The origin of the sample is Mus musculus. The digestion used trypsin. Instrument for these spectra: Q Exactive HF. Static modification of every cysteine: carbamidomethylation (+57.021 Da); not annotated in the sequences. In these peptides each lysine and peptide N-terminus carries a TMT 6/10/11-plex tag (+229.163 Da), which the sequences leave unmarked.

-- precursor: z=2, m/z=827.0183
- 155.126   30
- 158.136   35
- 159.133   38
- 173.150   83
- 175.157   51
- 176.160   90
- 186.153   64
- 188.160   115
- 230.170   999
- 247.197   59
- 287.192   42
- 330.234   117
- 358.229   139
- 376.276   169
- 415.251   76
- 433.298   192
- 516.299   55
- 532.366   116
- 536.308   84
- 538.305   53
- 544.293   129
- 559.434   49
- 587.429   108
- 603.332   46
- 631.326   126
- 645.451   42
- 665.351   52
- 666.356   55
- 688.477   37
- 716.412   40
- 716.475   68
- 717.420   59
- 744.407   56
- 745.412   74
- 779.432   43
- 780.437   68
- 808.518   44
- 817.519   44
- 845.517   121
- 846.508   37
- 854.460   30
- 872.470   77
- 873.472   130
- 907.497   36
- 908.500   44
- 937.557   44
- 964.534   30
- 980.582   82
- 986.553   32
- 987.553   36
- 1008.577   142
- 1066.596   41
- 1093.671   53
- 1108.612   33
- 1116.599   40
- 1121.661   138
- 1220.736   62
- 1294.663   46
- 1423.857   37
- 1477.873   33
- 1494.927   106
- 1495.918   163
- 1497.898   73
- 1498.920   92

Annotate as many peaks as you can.
376.28 y(1), 433.30 y(2), 532.37 y(3), 645.45 y(4), 808.52 y(5), 937.56 y(6), 1066.60 y(7), 587.43 b(1), 716.48 b(2), 845.52 b(3), 1008.58 b(4), 1121.66 b(5), 1220.74 b(6), 559.43 a(1), 688.48 a(2), 817.52 a(3), 980.58 a(4), 1093.67 a(5), 230.17 whole tag

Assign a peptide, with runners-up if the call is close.
1) KEEYIVGK (almost certain, 99%)
Probably mixed in: QGESIQLECK (2+), giving 415.25 b(2), 536.31 y(2), 544.29 b(3), 631.33 b(4), 665.35 y(3), 744.41 b(5), 872.47 b(6)